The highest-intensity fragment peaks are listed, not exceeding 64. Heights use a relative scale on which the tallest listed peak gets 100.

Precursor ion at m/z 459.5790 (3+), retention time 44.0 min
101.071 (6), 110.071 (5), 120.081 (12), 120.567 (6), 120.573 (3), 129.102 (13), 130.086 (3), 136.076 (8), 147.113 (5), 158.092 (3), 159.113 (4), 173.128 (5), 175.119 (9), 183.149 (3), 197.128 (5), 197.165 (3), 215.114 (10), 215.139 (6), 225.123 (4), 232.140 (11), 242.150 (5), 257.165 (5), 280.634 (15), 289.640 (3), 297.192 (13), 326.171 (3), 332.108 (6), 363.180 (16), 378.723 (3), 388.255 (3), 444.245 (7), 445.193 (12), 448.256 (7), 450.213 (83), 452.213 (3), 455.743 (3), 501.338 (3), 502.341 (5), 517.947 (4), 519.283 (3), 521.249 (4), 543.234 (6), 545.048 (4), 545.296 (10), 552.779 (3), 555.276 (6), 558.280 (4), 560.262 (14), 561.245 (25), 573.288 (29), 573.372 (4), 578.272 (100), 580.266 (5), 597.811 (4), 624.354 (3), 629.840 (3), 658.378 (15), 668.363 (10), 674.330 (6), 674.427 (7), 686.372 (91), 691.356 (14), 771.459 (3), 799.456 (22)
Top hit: KLSDELLQSM[+57.0215]R
Confidence in the match: 70%
Other candidates: none found
Observed mass: 1375.715 Da
Fragment matches:
imm. Q: 101.071
y(1)-NH3: 158.092
y(1): 175.119
internal-LQ: 242.150
y(4)-H2O²⁺: 280.634
y(4)²⁺: 289.640
internal-SDE: 332.108
y(2): 363.180
b(4): 444.245
internal-LSDE: 445.193
y(3): 450.213
b(8)-NH3²⁺: 455.743
a(5): 545.296
b(5)-H2O: 555.276
y(4)-H2O: 560.262
y(4)-NH3: 561.245
b(5): 573.288
y(4): 578.272
a(6): 658.378
b(6)-H2O: 668.363
y(5)-NH3: 674.330
b(6): 686.372
y(5): 691.356
a(7): 771.459
b(7): 799.456

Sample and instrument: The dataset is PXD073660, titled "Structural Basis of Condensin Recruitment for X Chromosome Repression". Origin (species): Caenorhabditis elegans. Conditions of this sample: treatment: BS3 cross-linking; dose: 0.5 mM BS3; extract: in-gel trypsin digest of cross-linked bands. The sample was digested using trypsin. Instrument: Orbitrap Ascend.